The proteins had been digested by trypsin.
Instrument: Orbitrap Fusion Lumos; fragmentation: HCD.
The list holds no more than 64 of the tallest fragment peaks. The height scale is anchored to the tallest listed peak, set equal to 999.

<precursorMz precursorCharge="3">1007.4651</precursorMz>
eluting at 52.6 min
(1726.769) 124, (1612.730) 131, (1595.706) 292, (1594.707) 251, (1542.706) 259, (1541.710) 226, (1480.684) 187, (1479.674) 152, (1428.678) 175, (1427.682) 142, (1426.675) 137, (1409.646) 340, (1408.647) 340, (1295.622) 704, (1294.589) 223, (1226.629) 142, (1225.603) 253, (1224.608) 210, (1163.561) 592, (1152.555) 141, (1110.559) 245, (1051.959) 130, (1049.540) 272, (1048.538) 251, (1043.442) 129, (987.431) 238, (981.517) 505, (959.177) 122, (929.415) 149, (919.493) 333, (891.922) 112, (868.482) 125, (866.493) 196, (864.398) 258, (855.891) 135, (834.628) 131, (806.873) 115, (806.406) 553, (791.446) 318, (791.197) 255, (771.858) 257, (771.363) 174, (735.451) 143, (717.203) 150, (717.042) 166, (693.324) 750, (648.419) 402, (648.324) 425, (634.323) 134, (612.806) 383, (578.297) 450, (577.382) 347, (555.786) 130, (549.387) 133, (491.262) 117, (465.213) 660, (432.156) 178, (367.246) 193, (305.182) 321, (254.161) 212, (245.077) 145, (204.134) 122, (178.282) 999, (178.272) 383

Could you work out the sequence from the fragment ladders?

The 3+ precursor at m/z 1007.4651 corresponds to a neutral mass of 3019.373 Da.

y fragments, read from the C-terminus, starting with one water and one proton (19.018):
y2 204.134: +185.116 = a gap (could be G + K, in either order)
y3 305.182: +101.048 = T
y4 465.213: +160.031 = C(+57.02)
y5 578.297: +113.084 = L/I
y6 693.324: +115.027 = D
y7 806.406: +113.082 = L/I
y8 919.493: +113.087 = L/I
y9 1048.538: +129.045 = E
y10 1163.561: +115.023 = D
y11 1294.589: +131.028 = M
y12 1408.647: +114.058 = N
y13 1479.674: +71.027 = A
y14 1594.707: +115.033 = D
Remaining mass between the last y ion and MH+: 1425.67 = unidentified residues

For the b series, read from the N-terminus and start from a proton (1.007):
b2 254.161: +253.154 = a gap (could be P + R, in either order)
b3 367.246: +113.085 = L/I
b5 577.382: +210.136 = a gap (could be L/I + P, in either order)
b6 648.419: +71.037 = A
b7 735.451: +87.032 = S
b8 866.493: +131.042 = M
b9 981.517: +115.024 = D
b10 1110.559: +129.042 = E
b11 1224.608: +114.049 = N
b13 1426.675: +202.067 = a gap (could be A + M, or D + S, in either order)
b14 1541.710: +115.035 = D
b15 1612.730: +71.020 = A

These singly charged ions give only part of the sequence: <gap 253.154>L<gap 210.136>ASMDEN<gap 202.067>DANMDELLDLC[Carbamidomethyl]T<gap 185.116>. Leu and Ile weigh the same, so both are written L.

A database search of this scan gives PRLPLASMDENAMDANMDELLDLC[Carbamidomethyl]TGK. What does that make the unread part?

PR accounts for the 253.154 gap (calc. 253.154).
PL accounts for the 210.136 gap (calc. 210.137).
AM accounts for the 202.067 gap (calc. 202.078).
GK accounts for the 185.116 gap (calc. 185.116).
Calculated mass 3019.376 Da; observed 3019.373 Da.

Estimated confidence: 99%
Peak assignments:
| m/z | ion |
|---|---|
| 204.13 | y2 |
| 245.08 | internal-DE |
| 254.16 | b2 |
| 305.18 | y3 |
| 367.25 | b3 |
| 432.16 | internal-NAMD |
| 465.21 | y4 |
| 491.26 | b9^2+ |
| 549.39 | a5 |
| 555.79 | b10^2+ |
| 577.38 | b5 |
| 578.30 | y5 |
| 612.81 | b11^2+ |
| 648.32 | b12^2+ |
| 648.42 | b6 |
| 693.32 | y6 |
| 735.45 | b7 |
| 771.36 | b14^2+ |
| 771.86 | b14^2+ 13C |
| 806.41 | y7 |
| 806.87 | b15^2+ |
| 866.49 | b8 |
| 919.49 | y8 |
| 929.42 | b17^2+ |
| 981.52 | b9 |
| 1048.54 | y9 |
| 1049.54 | y9 13C |
| 1110.56 | b10 |
| 1163.56 | y10 |
| 1224.61 | b11 |
| 1225.60 | b11 13C |
| 1294.59 | y11 |
| 1408.65 | y12 |
| 1409.65 | b13-17 |
| 1426.68 | b13 |
| 1427.68 | b13 13C |
| 1428.68 | b13 13C2 |
| 1479.67 | y13 |
| 1480.68 | y13 13C |
| 1541.71 | b14 |
| 1542.71 | b14 13C |
| 1594.71 | y14 |
| 1595.71 | b15-17 |
| 1612.73 | b15 |